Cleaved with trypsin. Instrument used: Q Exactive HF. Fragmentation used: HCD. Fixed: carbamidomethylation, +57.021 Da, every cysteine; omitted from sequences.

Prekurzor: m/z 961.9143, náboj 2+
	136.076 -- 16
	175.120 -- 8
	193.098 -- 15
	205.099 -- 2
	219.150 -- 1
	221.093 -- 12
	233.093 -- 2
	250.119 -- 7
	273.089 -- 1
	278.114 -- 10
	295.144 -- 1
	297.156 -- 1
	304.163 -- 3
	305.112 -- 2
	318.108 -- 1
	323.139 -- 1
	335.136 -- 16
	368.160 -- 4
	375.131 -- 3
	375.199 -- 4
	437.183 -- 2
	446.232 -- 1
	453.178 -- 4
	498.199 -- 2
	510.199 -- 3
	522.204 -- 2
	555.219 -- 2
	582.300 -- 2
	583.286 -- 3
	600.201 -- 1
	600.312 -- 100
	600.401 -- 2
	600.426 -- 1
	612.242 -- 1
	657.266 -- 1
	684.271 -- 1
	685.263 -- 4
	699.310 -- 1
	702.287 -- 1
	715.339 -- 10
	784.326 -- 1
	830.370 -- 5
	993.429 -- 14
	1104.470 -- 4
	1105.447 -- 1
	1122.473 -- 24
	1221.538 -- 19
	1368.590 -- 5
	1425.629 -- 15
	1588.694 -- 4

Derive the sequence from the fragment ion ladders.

From precursor m/z 961.9143 and charge 2+, the neutral mass comes to 1921.814 Da.

y ladder (C-terminus first), start = water + proton (19.018):
y1 175.120: +156.102 = R
y2 304.163: +129.043 = E
y3 375.199: +71.036 = A
y4 446.232: +71.033 = A
y6 600.312: +154.080 = possibly G + P (order not shown)
y7 715.339: +115.027 = D
y8 830.370: +115.031 = D
y9 993.429: +163.059 = Y
y10 1122.473: +129.044 = E
y11 1221.538: +99.065 = V
y13 1425.629: +204.091 = possibly F + G (order not shown)
y14 1588.694: +163.065 = Y
The last y ion falls 334.13 short of MH+, which corresponds to unidentified residues

b ladder as read from the N-terminus, with a proton (1.007) as the base:
b2 221.093: +220.086 = possibly G + Y (order not shown)
b3 335.136: +114.043 = N
b4 498.199: +163.063 = Y
b5 555.219: +57.020 = G
b6 702.287: +147.068 = F

Putting the steps together: [220.086]NYGFVEYDD[154.080]AAER. This is not a full sequence.

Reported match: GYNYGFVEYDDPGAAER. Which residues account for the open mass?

The gap of 220.086 is GY, calculated 220.085.
The gap of 154.080 is PG, calculated 154.074.
Calculated mass 1921.812 Da; observed 1921.814 Da.

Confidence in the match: very high
Fragment annotation:
175.12	y1
304.16	y2
375.20	y3
446.23	y4
600.31	y6
715.34	y7
830.37	y8
993.43	y9
1122.47	y10
1221.54	y11
1425.63	y13
1588.69	y14
221.09	b2
335.14	b3
498.20	b4
555.22	b5
702.29	b6
582.30	y6-H2O
583.29	y6-NH3
1104.47	y10-H2O
1105.45	y10-NH3
318.11	b3-NH3
684.27	b6-H2O
685.26	b6-NH3
784.33	b7-NH3
193.10	a2
205.10	int GF
250.12	int YN-CO
278.11	int YN
297.16	int PGAA
368.16	int YGF
136.08	imm Y